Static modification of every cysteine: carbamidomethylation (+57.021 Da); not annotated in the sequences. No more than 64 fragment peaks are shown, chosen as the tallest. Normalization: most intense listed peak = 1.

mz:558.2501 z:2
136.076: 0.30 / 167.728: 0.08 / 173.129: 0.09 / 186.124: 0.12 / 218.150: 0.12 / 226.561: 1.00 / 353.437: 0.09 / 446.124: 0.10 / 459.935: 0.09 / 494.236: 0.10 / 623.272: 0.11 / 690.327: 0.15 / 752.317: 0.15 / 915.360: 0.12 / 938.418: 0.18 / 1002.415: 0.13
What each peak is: 136.076 -> imm(Y) | 173.129 -> a2 | 494.236 -> y4 | 623.272 -> y5 | 752.317 -> y6 | 938.418 -> y8-CH4SO | 1002.415 -> y8
Putative peptide: ISYEEAM[Oxidation]EK - 0.99
Formula: C47H74N10O19S
Monoisotopic mass: 1114.4852 Da
Intensity explained: 36%
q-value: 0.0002
Source protein: Aspartate--tRNA ligase (aspS, A0A1M7SV08)
Location: 269-277
Neutral mass: 1114.486 Da
Order not fixed by the main ion series: S2-Y3, A6-K9

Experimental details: Sample organism: Fervidobacterium gondwanense DSM 13020. The protease here was trypsin. For these measurements the instrument was Orbitrap Exploris 480.